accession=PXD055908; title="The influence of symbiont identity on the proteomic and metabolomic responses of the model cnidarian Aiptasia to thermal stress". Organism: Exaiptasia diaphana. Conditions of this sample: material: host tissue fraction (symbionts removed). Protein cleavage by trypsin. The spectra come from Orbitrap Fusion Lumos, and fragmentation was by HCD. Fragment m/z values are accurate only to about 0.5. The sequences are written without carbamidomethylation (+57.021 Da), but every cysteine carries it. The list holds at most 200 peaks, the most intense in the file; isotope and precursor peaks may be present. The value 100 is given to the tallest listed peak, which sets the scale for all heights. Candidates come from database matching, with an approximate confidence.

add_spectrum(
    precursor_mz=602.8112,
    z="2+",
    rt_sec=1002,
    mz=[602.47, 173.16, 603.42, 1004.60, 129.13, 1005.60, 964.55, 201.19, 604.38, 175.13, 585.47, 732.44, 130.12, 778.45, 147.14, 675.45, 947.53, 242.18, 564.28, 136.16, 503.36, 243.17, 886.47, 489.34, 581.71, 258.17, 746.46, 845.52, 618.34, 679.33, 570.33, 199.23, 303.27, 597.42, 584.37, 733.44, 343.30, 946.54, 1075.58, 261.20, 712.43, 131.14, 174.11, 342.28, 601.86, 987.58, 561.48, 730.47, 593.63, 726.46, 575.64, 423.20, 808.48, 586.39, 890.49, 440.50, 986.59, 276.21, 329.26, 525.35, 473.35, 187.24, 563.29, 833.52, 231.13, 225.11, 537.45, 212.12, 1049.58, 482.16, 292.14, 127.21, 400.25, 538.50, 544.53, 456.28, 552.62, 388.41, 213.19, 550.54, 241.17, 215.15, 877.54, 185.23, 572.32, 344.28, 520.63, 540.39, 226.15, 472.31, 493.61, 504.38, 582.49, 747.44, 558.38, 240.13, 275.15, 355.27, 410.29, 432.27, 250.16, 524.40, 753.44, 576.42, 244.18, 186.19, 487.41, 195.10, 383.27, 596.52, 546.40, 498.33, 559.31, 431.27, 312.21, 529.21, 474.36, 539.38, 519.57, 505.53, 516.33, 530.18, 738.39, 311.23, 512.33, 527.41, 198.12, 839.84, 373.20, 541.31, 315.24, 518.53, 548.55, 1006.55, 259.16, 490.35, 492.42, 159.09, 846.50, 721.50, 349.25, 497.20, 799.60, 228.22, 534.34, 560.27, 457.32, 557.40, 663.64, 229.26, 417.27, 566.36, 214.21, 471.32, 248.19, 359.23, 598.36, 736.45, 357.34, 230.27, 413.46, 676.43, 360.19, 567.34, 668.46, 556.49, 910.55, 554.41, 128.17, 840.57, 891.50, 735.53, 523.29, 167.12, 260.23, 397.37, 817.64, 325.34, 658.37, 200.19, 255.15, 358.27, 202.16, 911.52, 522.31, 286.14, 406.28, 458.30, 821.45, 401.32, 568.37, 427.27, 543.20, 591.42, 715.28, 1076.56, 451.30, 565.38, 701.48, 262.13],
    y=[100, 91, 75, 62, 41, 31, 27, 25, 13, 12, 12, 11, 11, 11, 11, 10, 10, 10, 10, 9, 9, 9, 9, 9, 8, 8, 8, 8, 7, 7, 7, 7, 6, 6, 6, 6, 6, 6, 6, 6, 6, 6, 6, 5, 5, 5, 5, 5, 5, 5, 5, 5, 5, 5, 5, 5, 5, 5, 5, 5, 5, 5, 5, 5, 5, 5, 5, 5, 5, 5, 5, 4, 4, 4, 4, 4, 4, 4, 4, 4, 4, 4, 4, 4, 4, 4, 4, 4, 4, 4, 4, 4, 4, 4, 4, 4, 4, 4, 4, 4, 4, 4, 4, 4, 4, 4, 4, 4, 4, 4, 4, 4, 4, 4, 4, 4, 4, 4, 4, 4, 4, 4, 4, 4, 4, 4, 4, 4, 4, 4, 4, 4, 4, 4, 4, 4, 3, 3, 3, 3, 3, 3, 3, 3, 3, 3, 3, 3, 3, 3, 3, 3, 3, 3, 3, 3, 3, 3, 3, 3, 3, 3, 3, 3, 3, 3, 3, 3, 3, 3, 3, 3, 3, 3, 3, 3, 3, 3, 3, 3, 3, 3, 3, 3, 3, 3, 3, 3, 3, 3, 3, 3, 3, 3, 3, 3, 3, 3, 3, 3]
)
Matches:
  TVGGGSAADTLQK, probability 99%
Calculated monoisotopic mass: 1203.6095 Da | Share of listed intensity explained: 25% | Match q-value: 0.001 | Protein: Peptidase S1 domain-containing protein (A0A913X0X9) | Residues: 159-171 | Species: Exaiptasia diaphana | Precursor neutral mass: 1203.608 Da | Order not fixed by the main ion series: T1-V2, A8-D9, T10-Q12
Identified fragments: 147.14 -> y1 +K, 489.34 -> y4 +TLQ, 675.45 -> y6 +AD, 746.46 -> y7 +A, 833.52 -> y8 +S, 890.49 -> y9 +G, 947.53 -> y10 +G, 1004.60 -> y11 +G, 201.19 -> b2 +TV, 258.17 -> b3 +G, 315.24 -> b4 +G, 129.13 -> y1-H2O, 240.13 -> b3-H2O, 512.33 -> b7-H2O, 173.16 -> a2, 490.35 -> y4 isotope, 676.43 -> y6 isotope, 747.44 -> y7 isotope, 891.50 -> y9 isotope, 1005.60 -> y11 isotope